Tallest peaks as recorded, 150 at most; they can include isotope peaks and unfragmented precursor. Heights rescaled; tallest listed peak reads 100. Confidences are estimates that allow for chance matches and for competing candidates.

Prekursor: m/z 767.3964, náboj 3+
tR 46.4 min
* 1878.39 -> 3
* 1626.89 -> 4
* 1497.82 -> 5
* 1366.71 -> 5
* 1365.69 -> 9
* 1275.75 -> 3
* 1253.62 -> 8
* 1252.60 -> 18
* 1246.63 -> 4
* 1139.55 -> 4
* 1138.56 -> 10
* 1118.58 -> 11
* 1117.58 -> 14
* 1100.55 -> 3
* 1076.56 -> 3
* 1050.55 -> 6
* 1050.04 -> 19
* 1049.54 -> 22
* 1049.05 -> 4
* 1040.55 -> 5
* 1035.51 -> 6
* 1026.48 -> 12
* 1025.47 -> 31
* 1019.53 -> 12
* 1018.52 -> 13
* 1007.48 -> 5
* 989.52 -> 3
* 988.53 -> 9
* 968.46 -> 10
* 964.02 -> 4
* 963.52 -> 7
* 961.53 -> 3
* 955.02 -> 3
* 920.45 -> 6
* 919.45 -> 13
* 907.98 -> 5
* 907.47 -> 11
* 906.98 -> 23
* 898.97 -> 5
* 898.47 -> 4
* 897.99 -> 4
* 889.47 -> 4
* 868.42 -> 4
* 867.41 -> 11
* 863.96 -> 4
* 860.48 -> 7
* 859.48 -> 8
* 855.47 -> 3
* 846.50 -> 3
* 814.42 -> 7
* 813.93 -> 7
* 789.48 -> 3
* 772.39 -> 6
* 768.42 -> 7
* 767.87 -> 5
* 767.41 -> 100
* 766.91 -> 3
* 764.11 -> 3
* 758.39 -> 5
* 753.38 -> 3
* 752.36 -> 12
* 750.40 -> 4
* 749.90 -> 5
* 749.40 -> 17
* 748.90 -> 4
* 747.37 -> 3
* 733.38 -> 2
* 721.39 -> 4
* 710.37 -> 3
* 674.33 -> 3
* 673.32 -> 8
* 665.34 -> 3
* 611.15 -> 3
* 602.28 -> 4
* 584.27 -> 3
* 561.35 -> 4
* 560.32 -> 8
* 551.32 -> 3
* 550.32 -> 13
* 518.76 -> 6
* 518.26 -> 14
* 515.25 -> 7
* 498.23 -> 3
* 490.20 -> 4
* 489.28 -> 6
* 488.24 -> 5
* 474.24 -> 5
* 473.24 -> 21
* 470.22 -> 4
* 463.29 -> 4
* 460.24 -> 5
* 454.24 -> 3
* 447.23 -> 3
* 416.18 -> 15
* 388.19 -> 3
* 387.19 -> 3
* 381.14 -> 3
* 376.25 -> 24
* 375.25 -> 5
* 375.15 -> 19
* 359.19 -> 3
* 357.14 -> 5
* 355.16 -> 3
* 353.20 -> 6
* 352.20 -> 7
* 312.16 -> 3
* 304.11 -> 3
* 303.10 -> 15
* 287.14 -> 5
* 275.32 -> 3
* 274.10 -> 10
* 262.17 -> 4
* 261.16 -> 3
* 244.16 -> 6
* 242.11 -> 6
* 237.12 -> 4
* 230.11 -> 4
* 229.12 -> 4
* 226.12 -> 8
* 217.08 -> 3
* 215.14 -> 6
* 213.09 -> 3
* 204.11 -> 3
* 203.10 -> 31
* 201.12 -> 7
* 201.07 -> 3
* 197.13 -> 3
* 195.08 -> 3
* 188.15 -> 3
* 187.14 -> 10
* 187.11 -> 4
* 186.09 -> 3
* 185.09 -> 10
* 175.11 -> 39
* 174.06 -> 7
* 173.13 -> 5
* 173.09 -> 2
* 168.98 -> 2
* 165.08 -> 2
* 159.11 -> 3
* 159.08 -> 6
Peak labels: a2 (175.11), y10 (1025.47), b2 (203.10), y3 (376.25), y17++ (906.98), y20++ (1049.54), y20++ isotope (1050.04), b4 (375.15), y12 (1252.60), y14++ (749.40), y5 (550.32), b18++ (919.45), y10 isotope (1026.48), y7 (752.36), y8 (867.41), y9 (968.46), b2-H2O (185.09), int(TGD) (274.10), y11 (1138.56), y13 (1365.69), int(PQ) (226.12), int(IS) (201.12), y15++ (813.93), y18++ (963.52), y20++ 2nd isotope (1050.55), int(TG) (159.08), b3-H2O (242.11), y20-H2O++ (1040.55), a5 (460.24), int(IS-CO) (173.13), b4-H2O (357.14), y14++ isotope (749.90), y17-NH3++ isotope (898.97), b5 (488.24), y14 (1497.82), int(SV) (187.11), y14++ 2nd isotope (750.40), b5-H2O (470.22), int(DI) (229.12), y4 (463.29), y17-NH3++ (898.47), y18++ isotope (964.02), y17-H2O++ (897.99), y2-NH3 (262.17), int(SV-CO) (159.11), y5 isotope (551.32), int(TD) (217.08), y18-NH3++ (955.02), int(TGDI) (387.19), y6 (665.34), b2 isotope (204.11)
Potential peptides:
1) TTGDISVEK(+4)LNLGTDSDSSPQK(+4) (confident, 99%)
PTMs: a SILAC label on K9 and a SILAC label on K22 | Molecular formula: C94H150[2H]8N26O40 | Precursor error: +1.9 ppm | Cleavages seen: 16 of 21 | Source protein: Serine/threonine-protein kinase N1 (PKN1, Q16512) | Residues: 544-565 | Protein's organism: Homo sapiens | Precursor neutral mass: 2299.167 Da | Order taken from the database: G3-D4, S6-V7, P20-K22

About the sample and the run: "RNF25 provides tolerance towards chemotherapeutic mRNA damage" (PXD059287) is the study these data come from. The sample material stems from Homo sapiens. Experimental condition: strain: HAP1; material: cells; dose: 5 µM; time: 4 hours; extract: diGly (ubiquitin remnant) peptide enrichment. Proteins were subjected to digestion with trypsin. Spectra were recorded on Q Exactive Plus using HCD fragmentation.